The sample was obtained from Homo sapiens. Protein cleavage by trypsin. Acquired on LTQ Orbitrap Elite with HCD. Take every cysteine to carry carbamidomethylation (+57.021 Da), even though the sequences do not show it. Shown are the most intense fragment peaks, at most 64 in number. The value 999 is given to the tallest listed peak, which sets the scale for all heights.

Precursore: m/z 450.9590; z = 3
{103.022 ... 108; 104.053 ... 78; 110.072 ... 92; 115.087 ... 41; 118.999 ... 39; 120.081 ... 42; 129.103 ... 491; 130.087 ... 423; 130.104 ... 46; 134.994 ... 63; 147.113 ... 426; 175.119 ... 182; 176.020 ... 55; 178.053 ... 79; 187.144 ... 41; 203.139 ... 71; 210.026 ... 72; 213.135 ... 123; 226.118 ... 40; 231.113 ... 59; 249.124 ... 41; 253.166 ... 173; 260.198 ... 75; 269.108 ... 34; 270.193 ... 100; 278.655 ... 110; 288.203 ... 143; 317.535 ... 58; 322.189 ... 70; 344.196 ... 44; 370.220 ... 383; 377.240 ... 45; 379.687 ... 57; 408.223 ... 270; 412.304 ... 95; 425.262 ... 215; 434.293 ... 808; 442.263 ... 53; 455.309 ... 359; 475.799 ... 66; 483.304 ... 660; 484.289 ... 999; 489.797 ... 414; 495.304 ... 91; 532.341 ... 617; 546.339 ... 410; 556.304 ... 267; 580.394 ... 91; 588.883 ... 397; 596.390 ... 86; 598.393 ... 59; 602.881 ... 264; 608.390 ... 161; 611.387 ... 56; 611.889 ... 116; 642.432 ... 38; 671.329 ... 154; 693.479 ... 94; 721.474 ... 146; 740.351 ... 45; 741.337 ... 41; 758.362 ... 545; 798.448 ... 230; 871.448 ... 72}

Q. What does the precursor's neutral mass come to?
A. 1349.855 Da. Working: subtract the proton mass 1.00728 from the m/z, then multiply by 3.

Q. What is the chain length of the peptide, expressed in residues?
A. It contains 11 residues.

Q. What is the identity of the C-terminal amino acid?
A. Lysine, i.e. K.

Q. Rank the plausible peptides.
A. LRVDIRPQLLK (confidence 99%)

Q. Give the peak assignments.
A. y1-H2O+ at 129.103; y1-NH3+ at 130.087; y1-H2O+ iso1 at 130.104; y1+ at 147.113; y3++ at 187.144; internal-PQ at 226.118; b2-NH3+ at 253.166; y2+ at 260.198; b2+ at 270.193; b6++ at 377.240; y7++ at 434.293; b4+ at 484.289; b8++ at 489.797; internal-IRPQ at 495.304; y9-H2O++ at 532.341; b9++ at 546.339; y5+ at 598.393; b10++ at 602.881
Another precursor seems to contribute: RVNILSDMHLR, charge 3, m/z 451.92; its peaks: y1+ at 175.119; y2+ at 288.203; b3+ at 370.220; y3+ at 425.262; b4+ at 483.304; y4+ at 556.304; b5+ at 596.390; y5+ at 671.329; y6+ at 758.362; b7+ at 798.448; y7+ at 871.448